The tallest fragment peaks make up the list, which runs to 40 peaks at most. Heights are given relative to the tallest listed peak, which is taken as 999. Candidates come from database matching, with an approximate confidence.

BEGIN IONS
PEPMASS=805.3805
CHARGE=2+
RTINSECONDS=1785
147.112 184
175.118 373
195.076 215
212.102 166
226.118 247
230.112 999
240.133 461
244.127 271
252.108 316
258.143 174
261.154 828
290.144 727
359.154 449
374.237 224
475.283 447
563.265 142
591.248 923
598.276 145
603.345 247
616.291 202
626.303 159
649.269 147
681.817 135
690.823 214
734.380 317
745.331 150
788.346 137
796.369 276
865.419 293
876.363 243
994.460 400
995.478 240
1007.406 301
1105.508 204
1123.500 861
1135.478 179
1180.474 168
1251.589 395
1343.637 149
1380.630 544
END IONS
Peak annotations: 147.112 y1, 261.154 y2, 374.237 y3, 475.283 y4, 603.345 y5, 734.380 y6, 865.419 y7, 994.460 y8, 1123.500 y9, 1251.589 y10, 626.303 y10²⁺, 1380.630 y11, 690.823 y11²⁺, 230.112 b2, 359.154 b3, 616.291 b5, 745.331 b6, 876.363 b7, 1007.406 b8, 1135.478 b9, 244.127 y2-NH3, 681.817 y11-H2O²⁺, 212.102 b2-H2O, 598.276 b5-H2O, 796.369 p-H2O²⁺, 240.133 internal EK-H2O, 258.143 internal EK
Candidate peptides:
1. TQEKEEMMQTLNK | 0.99
Modifications: none
Calculated monoisotopic mass: 1608.7487 Da
Error: -1.4 ppm
Matched intensity: 70%
Neutral mass: 1608.746 Da

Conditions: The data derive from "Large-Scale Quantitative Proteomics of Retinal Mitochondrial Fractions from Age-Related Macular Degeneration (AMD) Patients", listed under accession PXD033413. Sample origin: Homo sapiens. Conditions of this sample: material: retinal pigment epithelium, organelle-enriched fraction; clinical group: no AMD (Minnesota Grading System stage 1). Cleavage enzyme: trypsin. MS/MS acquired on Orbitrap Fusion Lumos.